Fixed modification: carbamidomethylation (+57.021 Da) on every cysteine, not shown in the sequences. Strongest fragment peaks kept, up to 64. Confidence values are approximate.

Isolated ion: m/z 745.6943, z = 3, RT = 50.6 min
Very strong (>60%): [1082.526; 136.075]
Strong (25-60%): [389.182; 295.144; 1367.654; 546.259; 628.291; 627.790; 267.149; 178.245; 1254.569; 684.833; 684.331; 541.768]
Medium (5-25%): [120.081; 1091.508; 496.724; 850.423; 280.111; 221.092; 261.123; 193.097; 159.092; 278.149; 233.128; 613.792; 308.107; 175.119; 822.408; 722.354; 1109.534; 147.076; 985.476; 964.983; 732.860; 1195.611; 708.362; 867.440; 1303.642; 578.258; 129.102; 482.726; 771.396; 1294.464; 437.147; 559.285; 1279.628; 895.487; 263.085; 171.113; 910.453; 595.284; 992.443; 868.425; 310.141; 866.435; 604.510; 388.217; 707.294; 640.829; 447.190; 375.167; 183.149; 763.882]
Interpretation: M(+15.99)HIGDHWVVYIPYQLGYGA
Estimated confidence: 80%
Could also be: MHIGDH(+15.99)WVVYIPYQLGYGA (5%); MH(+15.99)IGDHWVVYIPYQLGYGA (5%)
Measured neutral mass: 2234.061 Da
Ions assigned, assuming the first:
136.075 immonium Y
147.076 y2
159.092 immonium W
310.141 y3
389.182 PYQ internal
447.190 b7^2
496.724 b8^2
546.259 b9^2
559.285 PYQLG internal
627.790 b10^2
628.291 b10^2 iso1
684.331 b11^2
684.833 b11^2 iso1
707.294 b6
722.354 PYQLGY internal
732.860 b12^2
868.425 y8
910.453 y16-H2O^2
992.443 b8
1091.508 b9
1254.569 b10
1367.654 b11

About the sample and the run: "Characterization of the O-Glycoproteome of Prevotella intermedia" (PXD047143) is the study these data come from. The sample comes from Prevotella intermedia ATCC 25611 = DSM 20706. The sample: strain: ATCC 25611. Enzymatic digestion was performed using trypsin. Measurements were performed with Orbitrap Fusion Lumos as the instrument.